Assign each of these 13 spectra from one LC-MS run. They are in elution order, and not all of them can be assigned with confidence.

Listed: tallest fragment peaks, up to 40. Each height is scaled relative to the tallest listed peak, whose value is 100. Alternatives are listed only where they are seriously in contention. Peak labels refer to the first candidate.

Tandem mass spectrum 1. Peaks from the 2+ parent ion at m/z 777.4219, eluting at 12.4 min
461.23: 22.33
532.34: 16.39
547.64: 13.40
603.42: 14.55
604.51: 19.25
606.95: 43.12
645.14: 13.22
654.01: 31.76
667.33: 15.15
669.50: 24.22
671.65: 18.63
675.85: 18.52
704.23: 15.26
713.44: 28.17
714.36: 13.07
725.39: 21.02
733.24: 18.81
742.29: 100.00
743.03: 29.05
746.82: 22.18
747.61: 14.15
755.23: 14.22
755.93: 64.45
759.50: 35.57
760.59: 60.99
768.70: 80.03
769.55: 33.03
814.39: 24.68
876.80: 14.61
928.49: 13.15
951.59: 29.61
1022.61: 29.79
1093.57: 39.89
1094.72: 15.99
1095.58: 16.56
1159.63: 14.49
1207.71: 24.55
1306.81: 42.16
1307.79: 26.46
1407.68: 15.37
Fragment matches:
| m/z | ion |
|---|---|
| 461.23 | y4 |
| 532.34 | y5 +A |
| 603.42 | y6 +A |
| 606.95 | y12++ |
| 671.65 | y13++ +E |
| 669.50 | b6 |
| 951.59 | b9 +GPQ |
| 1022.61 | b10 +A |
| 1093.57 | b11 +A |
| 547.64 | b11++ |
| 1207.71 | b12 +N |
| 604.51 | b12++ |
| 1306.81 | b13 +V |
| 654.01 | b13++ |
| 1407.68 | b14 +T |
| 713.44 | y7-H2O |
| 768.70 | precursor-H2O++ |
| 714.36 | y7-H2O M+1 |
| 1094.72 | b11 M+1 |
| 1307.79 | b13 M+1 |
Best hit: IVEGNRGPQAANVTK, 99%
PTMs: none
Source protein: Cold shock protein CspB (cspB, P32081)
Organism: Bacillus subtilis
Measured neutral mass: 1552.829 Da
Cleavage: one end was not made by the enzyme

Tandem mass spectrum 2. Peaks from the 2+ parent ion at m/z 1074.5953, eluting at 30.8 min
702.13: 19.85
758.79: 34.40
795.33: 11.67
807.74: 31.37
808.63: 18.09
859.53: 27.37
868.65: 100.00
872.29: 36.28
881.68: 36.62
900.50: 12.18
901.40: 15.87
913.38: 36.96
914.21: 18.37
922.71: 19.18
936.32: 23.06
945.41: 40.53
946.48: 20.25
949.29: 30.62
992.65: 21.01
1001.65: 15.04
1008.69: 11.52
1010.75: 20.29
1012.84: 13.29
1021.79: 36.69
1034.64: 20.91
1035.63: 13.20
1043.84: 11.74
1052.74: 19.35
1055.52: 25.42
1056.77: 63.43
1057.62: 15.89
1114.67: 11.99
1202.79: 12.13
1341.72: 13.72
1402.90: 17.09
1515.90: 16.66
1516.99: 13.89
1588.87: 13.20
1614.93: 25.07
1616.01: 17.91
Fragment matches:
| m/z | ion |
|---|---|
| 1341.72 | y13 |
| 868.65 | y17++ |
| 1034.64 | b10 |
| 1202.79 | b12 +PA |
| 1402.90 | b14 +TV |
| 702.13 | b14++ |
| 1515.90 | b15 +L |
| 758.79 | b15++ |
| 1614.93 | b16 +V |
| 872.29 | b17++ +Q |
| 922.71 | b18++ +T |
| 1001.65 | b20++ +AS |
| 1114.67 | y11 or b11-NH3 |
| 1035.63 | b10 M+1 |
| 1516.99 | b15 M+1 |
| 1616.01 | b16 M+1 |
Best hit: [Delta:H(2)C(2)]-VTADSGIHARPATVLVQTASK, 75% or other, 25%
Measured neutral mass: 2147.176 Da

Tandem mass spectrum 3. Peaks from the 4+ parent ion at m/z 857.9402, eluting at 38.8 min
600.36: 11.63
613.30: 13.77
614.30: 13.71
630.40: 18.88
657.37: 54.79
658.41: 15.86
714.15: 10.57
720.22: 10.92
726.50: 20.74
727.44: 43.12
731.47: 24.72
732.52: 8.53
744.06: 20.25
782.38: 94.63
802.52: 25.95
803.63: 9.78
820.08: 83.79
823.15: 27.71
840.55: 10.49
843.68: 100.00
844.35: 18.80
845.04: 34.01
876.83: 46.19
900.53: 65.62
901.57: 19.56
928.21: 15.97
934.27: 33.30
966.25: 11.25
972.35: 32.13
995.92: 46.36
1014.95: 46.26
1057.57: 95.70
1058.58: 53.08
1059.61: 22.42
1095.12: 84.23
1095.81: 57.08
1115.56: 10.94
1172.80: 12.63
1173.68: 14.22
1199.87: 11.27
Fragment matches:
| m/z | ion |
|---|---|
| 630.40 | y6 |
| 731.47 | y7 +T |
| 802.52 | y8 +A |
| 901.57 | y9 +V |
| 844.35 | y17++ |
| 720.22 | b20+++ |
| 1172.80 | b22++ +AD |
| 782.38 | b22+++ |
| 820.08 | b23+++ +I |
| 843.68 | b24+++ +A |
| 876.83 | b25+++ +V |
| 995.92 | b29+++ |
| 1057.57 | b31+++ +GQ |
| 1095.12 | b32+++ +I |
| 727.44 | b7-H2O |
| 840.55 | b8-H2O |
| 732.52 | y7 M+1 |
| 803.63 | y8 M+1 |
Best hit: [Delta:H(2)C(2)]-RAGYTAVISHRSGETEDSTIADIAVATNAGQIK, 70% or other, 30%
Measured neutral mass: 3427.732 Da

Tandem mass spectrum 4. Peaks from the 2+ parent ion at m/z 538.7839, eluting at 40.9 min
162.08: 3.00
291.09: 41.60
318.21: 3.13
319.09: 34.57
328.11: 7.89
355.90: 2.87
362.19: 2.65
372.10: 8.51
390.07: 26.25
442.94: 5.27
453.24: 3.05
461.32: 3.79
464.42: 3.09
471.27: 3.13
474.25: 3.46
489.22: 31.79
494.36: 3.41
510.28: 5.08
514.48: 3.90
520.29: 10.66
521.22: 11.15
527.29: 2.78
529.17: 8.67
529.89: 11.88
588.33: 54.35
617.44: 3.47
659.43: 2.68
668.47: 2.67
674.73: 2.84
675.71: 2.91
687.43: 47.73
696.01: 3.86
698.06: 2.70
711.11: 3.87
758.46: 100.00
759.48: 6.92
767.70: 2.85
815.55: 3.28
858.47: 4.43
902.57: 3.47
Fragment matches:
| m/z | ion |
|---|---|
| 489.22 | y4 |
| 588.33 | y5 +V |
| 687.43 | y6 +V |
| 758.46 | y7 +A |
| 319.09 | b2 +[Delta:H(2)C(2)]-EY |
| 390.07 | b3 +A |
| 815.55 | b7 |
| 372.10 | b3-H2O |
| 291.09 | a2 |
| 362.19 | a3 |
| 529.89 | precursor-H2O++ |
| 759.48 | y7 M+1 |
Best hit: [Delta:H(2)C(2)]-EYAVVNLDK, 80% or other, 20%
Measured neutral mass: 1075.553 Da

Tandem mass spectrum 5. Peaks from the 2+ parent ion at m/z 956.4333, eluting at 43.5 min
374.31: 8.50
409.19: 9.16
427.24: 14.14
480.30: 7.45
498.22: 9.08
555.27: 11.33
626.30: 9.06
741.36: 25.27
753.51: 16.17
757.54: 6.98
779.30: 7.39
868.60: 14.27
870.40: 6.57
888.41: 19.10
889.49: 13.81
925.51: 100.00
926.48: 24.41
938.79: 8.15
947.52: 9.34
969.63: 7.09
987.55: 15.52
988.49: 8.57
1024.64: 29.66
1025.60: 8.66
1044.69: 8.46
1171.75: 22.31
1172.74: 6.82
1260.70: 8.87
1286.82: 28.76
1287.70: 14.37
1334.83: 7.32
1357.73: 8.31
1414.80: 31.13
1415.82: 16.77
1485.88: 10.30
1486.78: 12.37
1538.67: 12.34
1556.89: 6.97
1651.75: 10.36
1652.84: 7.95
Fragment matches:
| m/z | ion |
|---|---|
| 374.31 | y3 +INK |
| 753.51 | y6 +TDY |
| 868.60 | y7 +D |
| 925.51 | y8 +G |
| 1024.64 | y9 +V |
| 1171.75 | y10 +F |
| 1286.82 | y11 +D |
| 1357.73 | y12 +A |
| 1414.80 | y13 +G |
| 1485.88 | y14 +A |
| 1556.89 | y15 +A |
| 779.30 | y15++ |
| 427.24 | b4 |
| 498.22 | b5 +A |
| 555.27 | b6 +G |
| 626.30 | b7 +A |
| 741.36 | b8 +D |
| 888.41 | b9 +F |
| 987.55 | b10 +V |
| 1044.69 | b11 +G |
| 1260.70 | b13 +DT |
| 1538.67 | b15 +DY |
| 1651.75 | b16 +I |
| 409.19 | b4-H2O |
| 480.30 | b5-H2O |
| 870.40 | b9-H2O |
| 969.63 | b10-H2O |
| 947.52 | precursor-H2O++ |
| 889.49 | b9 M+1 |
| 926.48 | y8 M+1 |
| 988.49 | b10 M+1 |
| 1025.60 | y9 M+1 |
| 1172.74 | y10 M+1 |
| 1287.70 | y11 M+1 |
| 1415.82 | y13 M+1 |
| 1652.84 | b16 M+1 |
Best hit: [Delta:H(2)C(2)]-EAEAAGADFVGDTDYINK, 85% or other, 15%
PTMs: an acetaldehyde adduct on the N-terminus
Source protein: Large ribosomal subunit protein uL1 (rplA, Q06797)
Organism: Bacillus subtilis
Measured neutral mass: 1910.852 Da

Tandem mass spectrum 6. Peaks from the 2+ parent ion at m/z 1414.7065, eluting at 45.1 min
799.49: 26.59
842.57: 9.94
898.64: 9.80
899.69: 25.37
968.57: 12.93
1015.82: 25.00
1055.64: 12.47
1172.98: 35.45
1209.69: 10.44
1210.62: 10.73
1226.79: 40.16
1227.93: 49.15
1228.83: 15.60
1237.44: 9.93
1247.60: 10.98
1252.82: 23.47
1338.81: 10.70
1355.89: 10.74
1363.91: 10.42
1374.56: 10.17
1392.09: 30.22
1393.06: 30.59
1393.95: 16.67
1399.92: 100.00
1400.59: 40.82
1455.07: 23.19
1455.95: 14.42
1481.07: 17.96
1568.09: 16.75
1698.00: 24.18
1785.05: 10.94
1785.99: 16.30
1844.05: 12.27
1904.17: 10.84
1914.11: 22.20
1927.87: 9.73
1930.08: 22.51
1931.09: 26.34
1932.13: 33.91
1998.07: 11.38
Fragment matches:
| m/z | ion |
|---|---|
| 842.57 | y8 |
| 899.69 | y9 +G |
| 1055.64 | y10 +R |
| 1226.79 | y12 +GN |
| 1355.89 | y13 +E |
| 1455.07 | y14 +V |
| 1568.09 | y15 +I |
| 1844.05 | y17 +FE |
| 1931.09 | y18 +S |
| 1015.82 | y19++ +V |
| 1172.98 | y22++ +GQE |
| 1237.44 | y23++ +E |
| 799.49 | b7 |
| 898.64 | b8 +V |
| 1930.08 | b17 |
| 1209.69 | y12-NH3 |
| 1338.81 | y13-NH3 |
| 1914.11 | y18-NH3 |
| 968.57 | b9-NH3 |
| 1455.95 | y14 M+1 |
| 1932.13 | y18 M+1 |
Best hit: [Delta:H(2)C(2)]-SLEEGQEVSFEIVEGNRGPQASNVVK, 35% or other, 65%
Measured neutral mass: 2827.398 Da

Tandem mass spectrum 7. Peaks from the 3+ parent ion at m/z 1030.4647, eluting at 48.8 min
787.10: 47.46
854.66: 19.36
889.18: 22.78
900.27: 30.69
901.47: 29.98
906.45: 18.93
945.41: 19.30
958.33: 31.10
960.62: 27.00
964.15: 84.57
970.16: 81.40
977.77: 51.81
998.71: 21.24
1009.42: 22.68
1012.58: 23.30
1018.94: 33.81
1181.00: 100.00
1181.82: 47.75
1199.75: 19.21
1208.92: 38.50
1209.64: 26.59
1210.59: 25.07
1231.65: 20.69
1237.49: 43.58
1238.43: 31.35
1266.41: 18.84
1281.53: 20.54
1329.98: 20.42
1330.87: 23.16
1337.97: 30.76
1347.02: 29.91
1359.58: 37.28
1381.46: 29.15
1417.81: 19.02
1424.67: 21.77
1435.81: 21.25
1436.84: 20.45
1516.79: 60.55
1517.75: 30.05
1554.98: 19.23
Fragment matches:
| m/z | ion |
|---|---|
| 1516.79 | y11 |
| 1208.92 | y18++ |
| 1266.41 | y19++ +D |
| 1359.58 | y20++ +W |
| 906.45 | y20+++ |
| 1435.81 | b11 |
| 787.10 | b12++ +H |
| 1281.53 | b19++ |
| 854.66 | b19+++ |
| 1347.02 | b20++ +M |
| 970.16 | b22+++ +SQ |
| 1199.75 | b18++ or y18-H2O++ |
| 1381.46 | b21-H2O++ or b21-NH3++ |
| 1436.84 | b11 M+1 |
| 1517.75 | y11 M+1 |
Best hit: EIEWDMFRTQVHPWEREQYMSQY as its M+1 isotope, 70% or EIEWDMFRTQ[Deamidated]VHPWEREQYMSQY, 5% or EIEWDMFRTQVHPWEREQ[Deamidated]YMSQY, 5% or other, 20%
Either deamidation, or the instrument picked a heavier isotope.
Source protein: Glutamine synthetase (glnA, P12425)
Organism: Bacillus subtilis
Measured neutral mass: 3088.372 Da (M+1 peak)

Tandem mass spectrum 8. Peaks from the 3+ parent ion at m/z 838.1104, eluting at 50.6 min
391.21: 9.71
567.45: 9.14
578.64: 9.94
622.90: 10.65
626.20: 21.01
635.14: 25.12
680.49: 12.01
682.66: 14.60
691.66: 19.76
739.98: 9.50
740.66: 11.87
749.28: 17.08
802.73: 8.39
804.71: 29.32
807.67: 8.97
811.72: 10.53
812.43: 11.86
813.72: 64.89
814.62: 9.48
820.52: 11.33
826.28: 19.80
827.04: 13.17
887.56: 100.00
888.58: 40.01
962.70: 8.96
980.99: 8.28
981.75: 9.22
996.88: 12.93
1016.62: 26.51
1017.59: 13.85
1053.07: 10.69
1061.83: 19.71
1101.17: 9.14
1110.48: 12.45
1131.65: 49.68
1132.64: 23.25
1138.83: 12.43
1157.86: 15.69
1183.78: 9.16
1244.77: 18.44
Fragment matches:
| m/z | ion |
|---|---|
| 391.21 | y3 +DEK |
| 887.56 | y8 |
| 1016.62 | y9 +E |
| 1131.65 | y10 +D |
| 1244.77 | y11 +L |
| 622.90 | y11++ |
| 962.70 | y17++ |
| 578.64 | b10++ |
| 635.14 | b11++ +L |
| 691.66 | b12++ +L |
| 749.28 | b13++ +D |
| 813.72 | b14++ +E |
| 1061.83 | b19++ |
| 626.20 | b11-H2O++ |
| 682.66 | b12-H2O++ |
| 739.98 | b13-H2O++ |
| 804.71 | b14-H2O++ |
| 1183.78 | b21++ or y21-H2O++ |
| 888.58 | y8 M+1 |
| 1017.59 | y9 M+1 |
| 1132.64 | y10 M+1 |
Best hit: QAIFEKPDILLLDEPTNAIDEK, 90%
PTMs: none
Source protein: Uncharacterized ABC transporter ATP-binding protein YybJ (yybJ, P37494)
Organism: Bacillus subtilis
Measured neutral mass: 2511.309 Da
Cleavage: one end was not made by the enzyme

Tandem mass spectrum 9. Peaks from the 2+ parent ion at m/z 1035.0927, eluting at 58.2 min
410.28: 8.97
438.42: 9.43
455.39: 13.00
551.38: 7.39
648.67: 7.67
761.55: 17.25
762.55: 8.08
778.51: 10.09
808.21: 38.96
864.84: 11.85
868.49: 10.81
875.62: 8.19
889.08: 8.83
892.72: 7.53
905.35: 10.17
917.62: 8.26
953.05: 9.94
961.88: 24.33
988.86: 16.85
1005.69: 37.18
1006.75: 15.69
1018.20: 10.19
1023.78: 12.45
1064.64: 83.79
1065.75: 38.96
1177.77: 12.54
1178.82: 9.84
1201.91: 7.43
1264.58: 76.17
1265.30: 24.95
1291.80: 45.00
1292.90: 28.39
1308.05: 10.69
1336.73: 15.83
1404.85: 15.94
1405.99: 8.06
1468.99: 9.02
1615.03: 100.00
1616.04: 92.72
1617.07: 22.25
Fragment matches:
| m/z | ion |
|---|---|
| 868.49 | y8 |
| 1064.64 | y10 +PV |
| 1177.77 | y11 +I |
| 1291.80 | y12 +N |
| 1404.85 | y13 +I |
| 1615.03 | y15 +PL |
| 808.21 | y15++ |
| 864.84 | y16++ +L |
| 455.39 | b5 |
| 778.51 | b8 +PLI |
| 892.72 | b9 +N |
| 1005.69 | b10 +I |
| 1201.91 | b12 +PV |
| 905.35 | b18++ |
| 961.88 | b19++ +I |
| 438.42 | b5-NH3 |
| 648.67 | b7-NH3 |
| 761.55 | b8-NH3 |
| 875.62 | b9-NH3 |
| 762.55 | b8-NH3 M+1 |
| 1006.75 | b10 M+1 |
| 1065.75 | y10 M+1 |
| 1178.82 | y11 M+1 |
| 1292.90 | y12 M+1 |
| 1405.99 | y13 M+1 |
| 1616.04 | y15 M+1 |
Best hit: VGNALPLINIPVGTVVHNIE, 90%
PTMs: none
Source protein: Large ribosomal subunit protein uL2 (rplB, P42919)
Organism: Bacillus subtilis
Measured neutral mass: 2068.171 Da
Cleavage: one end was not made by the enzyme

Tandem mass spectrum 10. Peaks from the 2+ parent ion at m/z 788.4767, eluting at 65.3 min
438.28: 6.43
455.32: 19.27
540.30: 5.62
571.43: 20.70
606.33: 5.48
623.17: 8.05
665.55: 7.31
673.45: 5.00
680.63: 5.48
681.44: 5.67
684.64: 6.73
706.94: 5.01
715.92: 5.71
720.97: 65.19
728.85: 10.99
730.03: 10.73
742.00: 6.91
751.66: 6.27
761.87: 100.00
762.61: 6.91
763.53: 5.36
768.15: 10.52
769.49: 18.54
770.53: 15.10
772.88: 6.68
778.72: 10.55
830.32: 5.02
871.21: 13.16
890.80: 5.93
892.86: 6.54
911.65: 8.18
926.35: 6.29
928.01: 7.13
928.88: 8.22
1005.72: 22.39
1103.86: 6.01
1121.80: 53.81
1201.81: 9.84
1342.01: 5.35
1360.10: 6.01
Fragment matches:
| m/z | ion |
|---|---|
| 571.43 | y6 |
| 684.64 | y7 +I |
| 911.65 | y9 +IN |
| 1121.80 | y11 +PL |
| 455.32 | b5 |
| 665.55 | b7 +PL |
| 778.72 | b8 +I |
| 1005.72 | b10 +NI |
| 1201.81 | b12 +PV |
| 1103.86 | y11-H2O |
| 438.28 | b5-NH3 |
| 1342.01 | b14-H2O |
Best hit: VGNALPLINIPVGTVV, 90%
PTMs: none
Source protein: Large ribosomal subunit protein uL2 (rplB, P42919)
Organism: Bacillus subtilis
Measured neutral mass: 1574.939 Da
Cleavage: one end was not made by the enzyme

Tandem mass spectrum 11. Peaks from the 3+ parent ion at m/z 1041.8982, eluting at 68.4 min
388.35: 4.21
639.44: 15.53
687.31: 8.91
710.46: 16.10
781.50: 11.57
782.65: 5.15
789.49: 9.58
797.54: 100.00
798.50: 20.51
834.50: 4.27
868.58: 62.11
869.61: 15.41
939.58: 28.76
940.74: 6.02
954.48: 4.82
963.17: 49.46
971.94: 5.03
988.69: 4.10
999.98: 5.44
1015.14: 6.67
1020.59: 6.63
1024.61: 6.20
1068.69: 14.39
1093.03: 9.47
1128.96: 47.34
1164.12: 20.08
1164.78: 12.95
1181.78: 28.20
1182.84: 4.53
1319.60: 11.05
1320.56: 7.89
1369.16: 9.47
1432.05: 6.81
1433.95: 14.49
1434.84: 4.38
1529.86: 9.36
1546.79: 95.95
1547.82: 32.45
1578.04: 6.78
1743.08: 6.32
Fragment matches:
| m/z | ion |
|---|---|
| 388.35 | y3 +LQK |
| 797.54 | y7 |
| 868.58 | y8 +A |
| 939.58 | y9 +A |
| 1068.69 | y10 +E |
| 1181.78 | y11 +I |
| 1578.04 | y15 |
| 789.49 | y15++ |
| 988.69 | y19++ |
| 687.31 | b6 |
| 834.50 | b7 +F |
| 1546.79 | b14 |
| 1743.08 | b16 +PV |
| 971.94 | b18++ +TV |
| 1093.03 | b20++ +IE |
| 1128.96 | b21++ +A |
| 1164.12 | b22++ +A |
| 1319.60 | b25++ +PNV |
| 1369.16 | b26++ +V |
| 1529.86 | b14-NH3 |
| 963.17 | b18-H2O++ |
| 798.50 | y7 M+1 |
| 869.61 | y8 M+1 |
| 940.74 | y9 M+1 |
| 1182.84 | y11 M+1 |
| 1547.82 | b14 M+1 |
Best hit: [Carbamidomethyl]-IGMTQVFAENGDLIPVTVIEAAPNVVLQK, 20% or IGM[Carbamidomethyl]TQVFAENGDLIPVTVIEAAPNVVLQK, 10% or other, 70%
Positional isomers that this scan does not fully resolve.
Measured neutral mass: 3122.673 Da

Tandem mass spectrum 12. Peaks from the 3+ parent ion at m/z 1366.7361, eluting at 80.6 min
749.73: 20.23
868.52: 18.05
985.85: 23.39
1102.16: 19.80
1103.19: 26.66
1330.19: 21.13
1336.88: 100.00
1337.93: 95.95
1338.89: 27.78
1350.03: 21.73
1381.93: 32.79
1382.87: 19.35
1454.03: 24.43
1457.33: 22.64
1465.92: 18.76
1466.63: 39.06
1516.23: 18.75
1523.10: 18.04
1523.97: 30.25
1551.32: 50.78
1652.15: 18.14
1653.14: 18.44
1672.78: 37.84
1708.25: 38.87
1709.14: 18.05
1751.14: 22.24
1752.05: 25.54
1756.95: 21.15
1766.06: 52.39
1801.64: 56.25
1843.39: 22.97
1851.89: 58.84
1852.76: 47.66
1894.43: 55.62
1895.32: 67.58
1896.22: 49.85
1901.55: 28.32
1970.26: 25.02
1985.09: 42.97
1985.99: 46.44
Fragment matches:
| m/z | ion |
|---|---|
| 1523.97 | y14 |
| 1103.19 | y21++ |
| 1330.19 | y25++ |
| 1465.92 | y28++ +ALS |
| 1551.32 | y30++ +AV |
| 1672.78 | y32++ +NE |
| 1708.25 | y33++ +A |
| 1851.89 | y36++ +TAD |
| 1894.43 | b19 |
| 1466.63 | b30++ |
| 1895.32 | b19 M+1 |
Best hit: ALIVTADANEAVALSARNIPGVTVVEAN[Deamidated]GINVLDVVN[Deamidated]HEK, 35% or ALIVTADANEAVALSARN[Deamidated]IPGVTVVEAN[Deamidated]GINVLDVVNHEK, 20% or ALIVTADANEAVALSARNIPGVTVVEAN[Deamidated]GIN[Deamidated]VLDVVNHEK, 20% or ALIVTADANEAVALSARNIPGVTVVEANGIN[Deamidated]VLDVVN[Deamidated]HEK, 5% or other, 20%
Positional isomers that this scan does not fully resolve.
Source protein: Large ribosomal subunit protein uL4 (rplD, P42921)
Organism: Bacillus subtilis
Measured neutral mass: 4097.186 Da

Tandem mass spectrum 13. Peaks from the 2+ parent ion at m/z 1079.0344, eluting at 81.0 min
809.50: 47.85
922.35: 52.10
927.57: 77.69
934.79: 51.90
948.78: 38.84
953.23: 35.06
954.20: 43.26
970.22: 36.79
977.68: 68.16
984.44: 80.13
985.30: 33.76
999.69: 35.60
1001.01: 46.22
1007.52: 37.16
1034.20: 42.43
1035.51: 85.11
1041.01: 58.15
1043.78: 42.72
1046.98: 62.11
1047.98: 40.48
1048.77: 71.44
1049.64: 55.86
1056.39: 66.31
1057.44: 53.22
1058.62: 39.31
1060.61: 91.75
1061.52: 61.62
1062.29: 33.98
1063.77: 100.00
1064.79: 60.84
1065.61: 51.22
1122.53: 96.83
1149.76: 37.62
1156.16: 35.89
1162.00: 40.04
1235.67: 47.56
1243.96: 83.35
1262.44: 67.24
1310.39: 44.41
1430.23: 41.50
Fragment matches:
| m/z | ion |
|---|---|
| 1122.53 | y10 |
| 1235.67 | y11 +L |
| 809.50 | b7 |
Best hit: [Delta:H(2)C(2)]-ELQDIIAILGMDELGEEDK, 40% or other, 60%
Measured neutral mass: 2156.054 Da

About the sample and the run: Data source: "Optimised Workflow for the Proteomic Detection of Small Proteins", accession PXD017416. The biological material was derived from Bacillus subtilis subsp. subtilis str. 168. Experimental condition: strain: 168 trp+; material: cells (intracellular proteins); extract: Lys-C digest; method: LTQ Orbitrap Elite, CID. MS2 fragmentation method: CID. Fragment tolerance: 0.5 m/z.